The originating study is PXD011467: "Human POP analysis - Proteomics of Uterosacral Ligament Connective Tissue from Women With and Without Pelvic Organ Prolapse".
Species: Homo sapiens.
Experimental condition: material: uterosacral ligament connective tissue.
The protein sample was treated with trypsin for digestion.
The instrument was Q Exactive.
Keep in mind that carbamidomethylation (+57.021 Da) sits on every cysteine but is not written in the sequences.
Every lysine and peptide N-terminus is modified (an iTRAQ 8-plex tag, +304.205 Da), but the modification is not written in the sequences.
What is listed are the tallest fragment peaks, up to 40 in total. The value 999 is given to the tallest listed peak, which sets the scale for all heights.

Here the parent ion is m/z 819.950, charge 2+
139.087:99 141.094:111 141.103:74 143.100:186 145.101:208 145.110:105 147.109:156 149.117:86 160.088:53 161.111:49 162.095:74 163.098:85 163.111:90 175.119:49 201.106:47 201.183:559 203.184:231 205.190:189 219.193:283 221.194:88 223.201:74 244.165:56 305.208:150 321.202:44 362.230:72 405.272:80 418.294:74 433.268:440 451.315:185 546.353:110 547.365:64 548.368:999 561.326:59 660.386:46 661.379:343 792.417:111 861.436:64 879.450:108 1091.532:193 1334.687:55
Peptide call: QLDMSPDPK, high, 99%
Elemental formula: C57[13C]14H119N17[15N]2O22S
Theoretical neutral mass: 1637.8908 Da
Explained intensity: 45%
Bond coverage: 7 of 8
Source protein: Collagen alpha-3(VI) chain (COL6A3, P12111)
Protein's organism: Homo sapiens
Order taken from the database: P6-D7
Identified fragments: 548.368 y2, 433.268 b1, 661.379 b3, 1091.532 b7, 451.315 y1, 305.208 whole tag, 792.417 b4, 546.353 b2, 879.450 b5, 405.272 a1, 861.436 b5-H2O